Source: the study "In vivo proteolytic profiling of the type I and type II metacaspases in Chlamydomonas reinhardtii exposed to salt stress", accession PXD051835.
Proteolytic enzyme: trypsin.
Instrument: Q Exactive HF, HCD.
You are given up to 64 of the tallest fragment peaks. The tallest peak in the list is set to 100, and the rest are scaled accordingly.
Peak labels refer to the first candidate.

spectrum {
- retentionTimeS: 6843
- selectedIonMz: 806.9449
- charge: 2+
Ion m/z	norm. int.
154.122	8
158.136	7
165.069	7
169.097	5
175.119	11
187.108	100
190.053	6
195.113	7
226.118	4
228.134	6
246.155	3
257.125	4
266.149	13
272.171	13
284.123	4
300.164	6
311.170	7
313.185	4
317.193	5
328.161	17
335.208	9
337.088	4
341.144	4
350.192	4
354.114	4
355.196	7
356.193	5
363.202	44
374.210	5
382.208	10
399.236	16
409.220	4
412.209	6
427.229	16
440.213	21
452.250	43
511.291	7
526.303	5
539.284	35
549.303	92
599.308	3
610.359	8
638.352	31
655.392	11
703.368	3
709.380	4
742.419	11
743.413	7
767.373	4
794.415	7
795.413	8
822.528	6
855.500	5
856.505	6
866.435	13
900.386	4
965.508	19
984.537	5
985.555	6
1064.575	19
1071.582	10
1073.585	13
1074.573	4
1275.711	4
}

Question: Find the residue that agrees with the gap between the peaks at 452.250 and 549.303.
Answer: Gap 97.053: proline (P), residue mass 97.053.

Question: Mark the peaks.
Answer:
187.108	y2
549.303	y6
363.202	internal PPPA
452.250	y5
539.284	internal PEGGVV
440.213	internal PEGGV
1064.575	b13
965.508	b12
328.161	b5
399.236	a6
427.229	b6
266.149	internal PPA
866.435	b11
1071.582	y12-H2O
195.113	internal PP
355.196	y4
228.134	internal GAV
300.164	a5
169.097	y2-H2O
257.125	b4
767.373	b10
313.185	internal GGVV
409.220	b6-H2O
341.144	internal PEGG
284.123	internal PEG

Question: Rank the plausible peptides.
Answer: AGAGAVPEGGVVVPPPAPA
Confidence in the match: confident, 99%